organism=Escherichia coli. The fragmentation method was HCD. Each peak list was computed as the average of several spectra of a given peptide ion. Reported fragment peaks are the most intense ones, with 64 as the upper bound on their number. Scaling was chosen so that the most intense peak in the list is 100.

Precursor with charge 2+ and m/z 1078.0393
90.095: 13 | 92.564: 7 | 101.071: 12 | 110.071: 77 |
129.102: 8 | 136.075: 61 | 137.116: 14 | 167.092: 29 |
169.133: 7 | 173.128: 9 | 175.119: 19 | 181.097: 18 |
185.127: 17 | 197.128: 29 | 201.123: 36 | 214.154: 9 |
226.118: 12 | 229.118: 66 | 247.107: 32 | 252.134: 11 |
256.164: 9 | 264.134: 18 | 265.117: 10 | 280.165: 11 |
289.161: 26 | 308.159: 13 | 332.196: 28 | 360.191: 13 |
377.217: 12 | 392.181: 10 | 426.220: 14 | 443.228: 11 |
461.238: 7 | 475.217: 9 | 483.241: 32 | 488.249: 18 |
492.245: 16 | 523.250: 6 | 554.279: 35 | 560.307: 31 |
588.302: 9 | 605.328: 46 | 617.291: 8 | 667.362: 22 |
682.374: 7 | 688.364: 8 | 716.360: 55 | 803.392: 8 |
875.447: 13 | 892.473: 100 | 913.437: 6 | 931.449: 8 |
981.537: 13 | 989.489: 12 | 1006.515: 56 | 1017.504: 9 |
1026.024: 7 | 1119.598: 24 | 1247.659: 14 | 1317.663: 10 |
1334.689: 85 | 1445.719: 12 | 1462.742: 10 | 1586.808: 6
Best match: VEYM[+57.0215]LQSQINPQLAGHGGR
Estimated confidence: confident
Other contenders: none close
Mods: carbamidomethylation on M4 | Molecular formula: C92H147N29O29S | Calculated mass: 2154.0640 Da | Share of listed intensity explained: 60% | Bond coverage: 14 of 18 | Protein match: Fe/S biogenesis protein NfuA (nfuA, P63020) | Taxon: Escherichia coli | Order taken from the database: V1-E2, M4-L5, P11-Q12
Fragment annotation: 892.473 is y9; 1334.689 is y13; 110.071 is immonium H; 229.118 is b2; 136.075 is immonium Y; 1006.515 is y10; 201.123 is a2; 554.279 is y6; 483.241 is y5; 560.307 is y11++; 289.161 is y3; 1119.598 is y11; 667.362 is y7; 175.119 is y1; 185.127 is int. LA; 1247.659 is y12; 426.220 is y4; 875.447 is y9-NH3; 989.489 is y10-NH3; 101.071 is immonium Q; 226.118 is int. PQ; 1445.719 is y14-NH3; 443.228 is int. SQIN; 1317.663 is y13-NH3; 392.181 is b3; 1462.742 is y14